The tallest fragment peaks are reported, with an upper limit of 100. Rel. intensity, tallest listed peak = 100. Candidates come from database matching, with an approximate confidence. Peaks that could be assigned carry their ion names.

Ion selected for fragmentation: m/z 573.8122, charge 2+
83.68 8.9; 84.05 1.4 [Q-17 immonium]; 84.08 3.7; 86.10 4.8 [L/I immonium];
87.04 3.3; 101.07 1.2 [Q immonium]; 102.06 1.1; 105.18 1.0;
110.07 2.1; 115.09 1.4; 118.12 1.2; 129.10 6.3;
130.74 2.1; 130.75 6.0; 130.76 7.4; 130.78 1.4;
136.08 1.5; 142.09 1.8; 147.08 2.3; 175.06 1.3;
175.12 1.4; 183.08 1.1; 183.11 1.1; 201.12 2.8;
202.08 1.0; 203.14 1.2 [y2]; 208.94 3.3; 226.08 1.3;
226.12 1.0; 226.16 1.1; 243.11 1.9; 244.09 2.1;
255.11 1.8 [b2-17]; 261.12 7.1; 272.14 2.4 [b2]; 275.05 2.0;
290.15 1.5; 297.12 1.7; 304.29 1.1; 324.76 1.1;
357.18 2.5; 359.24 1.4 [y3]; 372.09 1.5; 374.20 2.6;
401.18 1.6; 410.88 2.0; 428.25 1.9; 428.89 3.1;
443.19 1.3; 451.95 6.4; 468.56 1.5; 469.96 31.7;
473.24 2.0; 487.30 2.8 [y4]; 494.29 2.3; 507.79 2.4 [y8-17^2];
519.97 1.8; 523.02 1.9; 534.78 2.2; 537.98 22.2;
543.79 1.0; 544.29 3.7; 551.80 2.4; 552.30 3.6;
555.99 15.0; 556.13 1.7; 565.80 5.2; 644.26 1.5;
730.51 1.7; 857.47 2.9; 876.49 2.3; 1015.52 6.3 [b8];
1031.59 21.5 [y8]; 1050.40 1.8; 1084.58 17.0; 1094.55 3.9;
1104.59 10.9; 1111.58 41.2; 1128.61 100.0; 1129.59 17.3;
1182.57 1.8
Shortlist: {"DRTMRQRAL": 0.90}
Modified residues: none; Chemical formula: C45H83N19O14S; Error: +0.9 ppm; Explained intensity: 10%; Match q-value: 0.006; Source protein: Purine nucleoside phosphorylase (PNP, P00491); Position in protein: 167-175; Order not shown by the fragments: T3-R5

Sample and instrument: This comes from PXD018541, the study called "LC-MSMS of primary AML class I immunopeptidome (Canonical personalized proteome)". Sample organism: Homo sapiens. Sample conditions: material: leukemic blasts; clinical group: acute myeloid leukemia; extract: MHC class I peptides. The peptides under study were measured in the absence of a protease digestion step. The data come from Q Exactive HF.